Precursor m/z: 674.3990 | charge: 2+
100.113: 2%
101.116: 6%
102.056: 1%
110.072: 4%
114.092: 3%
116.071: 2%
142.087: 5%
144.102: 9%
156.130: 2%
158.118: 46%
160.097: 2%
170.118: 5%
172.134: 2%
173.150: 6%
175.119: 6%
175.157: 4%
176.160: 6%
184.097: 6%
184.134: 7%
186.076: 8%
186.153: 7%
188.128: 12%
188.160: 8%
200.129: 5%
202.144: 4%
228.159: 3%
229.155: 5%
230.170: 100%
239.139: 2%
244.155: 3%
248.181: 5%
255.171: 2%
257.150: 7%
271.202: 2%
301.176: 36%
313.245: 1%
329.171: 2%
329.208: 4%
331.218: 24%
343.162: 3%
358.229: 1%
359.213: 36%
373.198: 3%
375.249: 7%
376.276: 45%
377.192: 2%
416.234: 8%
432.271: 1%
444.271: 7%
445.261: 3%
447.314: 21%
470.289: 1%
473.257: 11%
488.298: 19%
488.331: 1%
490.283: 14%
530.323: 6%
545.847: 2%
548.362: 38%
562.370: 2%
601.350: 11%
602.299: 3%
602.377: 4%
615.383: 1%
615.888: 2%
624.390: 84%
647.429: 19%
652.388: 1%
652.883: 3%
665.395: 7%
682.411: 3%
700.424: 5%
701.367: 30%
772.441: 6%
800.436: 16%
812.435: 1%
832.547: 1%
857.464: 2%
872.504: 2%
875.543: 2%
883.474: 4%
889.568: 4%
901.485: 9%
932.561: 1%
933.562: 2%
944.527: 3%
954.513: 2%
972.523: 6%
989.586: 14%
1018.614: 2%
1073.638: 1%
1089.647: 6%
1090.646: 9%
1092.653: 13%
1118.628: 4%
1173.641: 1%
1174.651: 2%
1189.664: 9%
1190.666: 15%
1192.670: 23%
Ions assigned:
102.056 imm E
230.170 whole tag
331.218 a1
343.162 internal GGK(succ)
359.213 b1
376.276 y1
416.234 b2
445.261 a3
447.314 y2
473.257 b3
548.362 y3
647.429 y4
665.395 precursor-H2O++
701.367 b4
772.441 a5
800.436 b5
875.543 y5
883.474 b6-H2O
901.485 b6
932.561 y6
933.562 y6 isotope
944.527 a7
954.513 b7-H2O
972.523 b7
989.586 y7
Putative IDs: {"(tmt)-EGGK(succ)VTAK(tmt)": "90%"}
Molecular formula: C53[13C]8H104N12[15N]2O19 | Theoretical neutral mass: 1346.7811 Da | Precursor error: +1.7 ppm | Intensity explained: 44% | Bond coverage: 7 of 7 | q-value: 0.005 | Neutral mass: 1346.783 Da

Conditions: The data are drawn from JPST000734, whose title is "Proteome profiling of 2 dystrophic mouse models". The sample analysed here came from Mus musculus. Sample conditions: strain: C57BL/6 background; material: tibialis anterior muscle; health: mixed: healthy and Duchenne muscular dystrophy models; time: 16 weeks of age; multiplexed genotypes: wild type, mdx, mdx52 (3 mice each); fraction: IEF fraction 48. Protein cleavage by trypsin. Setup: Q Exactive, HCD.